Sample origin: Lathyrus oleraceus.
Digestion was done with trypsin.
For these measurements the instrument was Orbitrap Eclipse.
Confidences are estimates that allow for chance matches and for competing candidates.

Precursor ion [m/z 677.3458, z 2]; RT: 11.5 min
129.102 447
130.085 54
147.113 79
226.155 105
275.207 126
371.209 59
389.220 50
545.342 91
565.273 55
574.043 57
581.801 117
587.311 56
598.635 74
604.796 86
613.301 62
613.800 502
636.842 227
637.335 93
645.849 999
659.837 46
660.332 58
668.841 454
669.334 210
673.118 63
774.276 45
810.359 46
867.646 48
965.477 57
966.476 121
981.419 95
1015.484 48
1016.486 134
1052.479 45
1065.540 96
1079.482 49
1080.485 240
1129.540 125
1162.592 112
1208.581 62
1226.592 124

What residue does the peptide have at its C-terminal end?
K, lysine.

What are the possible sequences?
KPYGTM(ox)DGNVKK
Reliability: 99%
Next best: none

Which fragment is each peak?
y1 (147.113) | y2 (275.207) | y5 (545.342) | y9 (965.477) | y11(2+) (613.301) | b2 (226.155) | b3 (389.220) | b10 (1079.482) | y1-H2O (129.102) | y1-NH3 (130.085) | y11-NH3 (1208.581) | y11-NH3(2+) (604.796) | b3-H2O (371.209) | b10-CH4SO (1015.484) | parent-NH3(2+) (668.841)

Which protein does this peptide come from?
Cytochrome P450 monooxygenase 37 (KIW84_044339, A0A9D5AVA3, Pisum sativum), residues 139 to 150.